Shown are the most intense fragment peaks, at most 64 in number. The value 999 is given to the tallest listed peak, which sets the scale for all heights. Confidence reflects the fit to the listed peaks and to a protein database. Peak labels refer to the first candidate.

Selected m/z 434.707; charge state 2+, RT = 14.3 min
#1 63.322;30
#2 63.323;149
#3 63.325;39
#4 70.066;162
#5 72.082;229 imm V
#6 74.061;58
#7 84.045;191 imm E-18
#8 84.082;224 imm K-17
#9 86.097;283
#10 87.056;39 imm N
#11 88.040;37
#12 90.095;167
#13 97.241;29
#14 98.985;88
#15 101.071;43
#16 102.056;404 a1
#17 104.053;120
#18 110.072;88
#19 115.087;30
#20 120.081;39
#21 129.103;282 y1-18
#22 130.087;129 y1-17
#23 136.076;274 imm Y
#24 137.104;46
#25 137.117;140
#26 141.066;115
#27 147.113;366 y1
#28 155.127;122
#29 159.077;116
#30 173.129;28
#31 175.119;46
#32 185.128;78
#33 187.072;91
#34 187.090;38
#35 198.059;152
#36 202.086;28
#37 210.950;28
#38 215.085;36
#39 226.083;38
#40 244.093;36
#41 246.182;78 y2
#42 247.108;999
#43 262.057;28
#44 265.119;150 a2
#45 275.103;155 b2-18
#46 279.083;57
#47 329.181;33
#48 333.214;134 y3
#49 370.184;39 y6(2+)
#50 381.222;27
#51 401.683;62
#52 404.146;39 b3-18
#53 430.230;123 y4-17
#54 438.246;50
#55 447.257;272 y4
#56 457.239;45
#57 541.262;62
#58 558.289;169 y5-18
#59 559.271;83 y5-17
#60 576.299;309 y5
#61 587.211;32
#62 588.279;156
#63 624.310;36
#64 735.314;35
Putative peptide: EYENSVK
Certainty: 0.99
PTMs: none
Formula: C37H57N9O15
Monoisotopic mass: 867.3974 Da
Explained intensity: 47%
From protein: RNA polymerase II-associated protein 3 (spag, Q86PC1)
Taxon: Drosophila melanogaster
Order not fixed by the main ion series: none

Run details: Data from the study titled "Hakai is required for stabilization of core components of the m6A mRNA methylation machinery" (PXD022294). Sample from Drosophila melanogaster. Conditions of this sample: strain: S2R+; material: cells; silac mix: Hakai knockdown (heavy) vs lacZ control knockdown (light), forward. The peptides result from digestion with trypsin. Tandem mass spectra were obtained on Q Exactive Plus by means of HCD fragmentation.